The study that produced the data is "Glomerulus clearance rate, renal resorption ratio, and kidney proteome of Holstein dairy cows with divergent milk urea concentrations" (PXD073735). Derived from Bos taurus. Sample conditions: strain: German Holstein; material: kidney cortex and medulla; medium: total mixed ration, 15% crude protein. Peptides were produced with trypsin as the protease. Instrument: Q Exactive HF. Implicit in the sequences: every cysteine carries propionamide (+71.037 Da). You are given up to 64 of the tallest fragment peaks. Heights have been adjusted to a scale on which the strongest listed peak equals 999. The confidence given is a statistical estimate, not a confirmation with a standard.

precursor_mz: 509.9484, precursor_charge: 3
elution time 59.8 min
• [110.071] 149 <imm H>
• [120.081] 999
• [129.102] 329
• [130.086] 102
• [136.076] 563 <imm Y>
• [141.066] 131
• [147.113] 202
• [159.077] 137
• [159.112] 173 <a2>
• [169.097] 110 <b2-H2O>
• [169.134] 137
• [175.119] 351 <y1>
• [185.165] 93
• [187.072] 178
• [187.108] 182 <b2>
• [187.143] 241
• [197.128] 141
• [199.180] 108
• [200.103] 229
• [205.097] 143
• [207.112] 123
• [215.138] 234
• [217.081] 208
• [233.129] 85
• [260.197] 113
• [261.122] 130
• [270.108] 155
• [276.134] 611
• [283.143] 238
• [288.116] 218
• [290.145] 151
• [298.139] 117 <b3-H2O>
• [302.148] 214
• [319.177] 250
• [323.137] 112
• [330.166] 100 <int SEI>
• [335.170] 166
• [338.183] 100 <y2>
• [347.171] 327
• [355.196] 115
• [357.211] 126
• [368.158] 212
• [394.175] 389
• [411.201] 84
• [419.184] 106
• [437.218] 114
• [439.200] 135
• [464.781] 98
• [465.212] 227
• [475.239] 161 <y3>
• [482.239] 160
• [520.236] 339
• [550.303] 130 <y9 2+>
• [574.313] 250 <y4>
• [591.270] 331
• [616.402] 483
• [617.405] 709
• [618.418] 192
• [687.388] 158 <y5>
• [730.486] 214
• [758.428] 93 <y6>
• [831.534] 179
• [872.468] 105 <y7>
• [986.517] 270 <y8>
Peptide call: VSEIINNAIVHYR, probability 99%
Modifications: none; Monoisotopic mass: 1526.8205 Da; Matched intensity: 22%; Backbone bonds with an ion: 10 of 12; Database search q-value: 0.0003; Measured neutral mass: 1526.823 Da; Residues whose order the peaks leave open: V1-S2, E3-I4